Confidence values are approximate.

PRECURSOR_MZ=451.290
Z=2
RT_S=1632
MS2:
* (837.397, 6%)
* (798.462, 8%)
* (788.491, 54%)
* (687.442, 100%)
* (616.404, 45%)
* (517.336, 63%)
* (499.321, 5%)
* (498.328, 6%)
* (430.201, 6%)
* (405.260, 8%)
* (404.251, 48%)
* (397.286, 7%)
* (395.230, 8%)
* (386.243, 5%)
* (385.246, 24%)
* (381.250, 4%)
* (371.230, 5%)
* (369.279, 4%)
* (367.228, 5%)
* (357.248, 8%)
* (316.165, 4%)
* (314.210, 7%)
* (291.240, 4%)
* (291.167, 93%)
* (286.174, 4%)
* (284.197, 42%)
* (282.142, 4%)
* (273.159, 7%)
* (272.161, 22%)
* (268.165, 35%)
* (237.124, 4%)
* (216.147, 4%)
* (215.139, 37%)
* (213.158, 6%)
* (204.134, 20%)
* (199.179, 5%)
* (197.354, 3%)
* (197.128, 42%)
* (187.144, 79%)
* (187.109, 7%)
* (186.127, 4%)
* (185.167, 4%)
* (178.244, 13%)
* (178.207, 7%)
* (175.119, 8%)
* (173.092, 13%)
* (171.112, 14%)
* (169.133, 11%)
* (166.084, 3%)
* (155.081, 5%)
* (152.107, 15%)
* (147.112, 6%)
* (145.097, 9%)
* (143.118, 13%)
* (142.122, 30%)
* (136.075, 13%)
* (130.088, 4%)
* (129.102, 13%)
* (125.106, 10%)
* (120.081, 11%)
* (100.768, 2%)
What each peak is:
m/z 147.112: y1
m/z 204.134: y2
m/z 291.167: y3
m/z 404.251: y4
m/z 517.336: y5
m/z 616.404: y6
m/z 687.442: y7
m/z 788.491: y8
m/z 215.139: b2
m/z 286.174: b3
m/z 385.246: b4
m/z 498.328: b5
m/z 129.102: y1-H2O
m/z 130.088: y1-NH3
m/z 187.109: y2-NH3
m/z 273.159: y3-H2O
m/z 386.243: y4-H2O
m/z 499.321: y5-H2O
m/z 197.128: b2-H2O
m/z 268.165: b3-H2O
m/z 187.144: a2
m/z 357.248: a4
m/z 143.118: int(AV-CO)
m/z 145.097: int(TA-CO)
m/z 155.081: int(TA-H2O)
m/z 171.112: int(AV)
m/z 173.092: int(TA)
m/z 185.167: int(VL-CO)
m/z 213.158: int(VL)
m/z 272.161: int(TAV)
m/z 284.197: int(AVL)
m/z 314.210: int(LIS)
m/z 371.230: int(LISG)
Top candidate: LTAVLISGK - 0.99
Formula: C41H76N10O12; Intensity explained: 80%; From protein: Uncharacterized protein (I4F81_010554, A0ACC3CD92); Location: 5-13; Order not fixed by the main ion series: none

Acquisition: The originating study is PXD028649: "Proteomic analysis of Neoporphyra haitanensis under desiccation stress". In terms of species, the sample is from Pyropia haitanensis. Sample details: material: thalli; treatment: desiccation to 5% relative water content. The proteins were cleaved with trypsin. Acquired on Orbitrap Fusion Lumos with HCD.